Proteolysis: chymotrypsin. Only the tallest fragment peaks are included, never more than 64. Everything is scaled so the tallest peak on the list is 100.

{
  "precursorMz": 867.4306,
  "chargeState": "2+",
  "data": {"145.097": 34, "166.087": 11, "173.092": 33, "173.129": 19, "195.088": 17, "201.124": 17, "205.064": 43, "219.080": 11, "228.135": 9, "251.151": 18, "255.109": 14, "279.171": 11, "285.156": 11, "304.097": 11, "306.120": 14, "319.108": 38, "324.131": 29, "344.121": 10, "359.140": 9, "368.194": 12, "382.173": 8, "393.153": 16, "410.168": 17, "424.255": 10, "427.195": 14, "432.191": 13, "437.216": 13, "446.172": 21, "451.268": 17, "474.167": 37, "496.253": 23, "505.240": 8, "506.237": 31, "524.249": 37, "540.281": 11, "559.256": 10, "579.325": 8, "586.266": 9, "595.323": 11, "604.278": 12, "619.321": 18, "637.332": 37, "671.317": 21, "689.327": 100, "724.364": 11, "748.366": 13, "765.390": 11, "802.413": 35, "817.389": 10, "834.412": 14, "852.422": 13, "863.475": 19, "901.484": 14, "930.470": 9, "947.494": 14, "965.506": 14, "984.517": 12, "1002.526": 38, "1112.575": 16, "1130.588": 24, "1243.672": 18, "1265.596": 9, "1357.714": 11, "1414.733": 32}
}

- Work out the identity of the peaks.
  166.087,y1
279.171,y2
689.327,y6
802.413,y7
901.484,y8
1002.526,y9
1130.588,y10
1243.672,y11
1357.714,y12
1414.733,y13
173.092,b2
604.278,b6
671.317,y6-H2O
984.517,y9-H2O
1112.575,y10-H2O
359.140,b4-H2O
427.195,b5-CH4SO
474.167,b5-NH3
540.281,b6-CH4SO
586.266,b6-H2O
145.097,a2
285.156,int GNL
306.120,int HGE-H2O
319.108,int M[+15.9949]GN
324.131,int HGE
432.191,int M[+15.9949]GNL
437.216,int IHGE
451.268,int TVIH

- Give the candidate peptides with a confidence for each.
  - TAM[+15.9949]GNLQTVIHGESLF, 0.99

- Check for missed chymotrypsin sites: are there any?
  2 altogether: after L6 and L15.

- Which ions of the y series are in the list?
  y1, y2, y6, y7, y8, y9, y10, y11, y12 and y13.

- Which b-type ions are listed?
  b2 and b6.

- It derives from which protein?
  Ig-like domain-containing protein (zig-11, Q9BPN5), residues 31 to 46.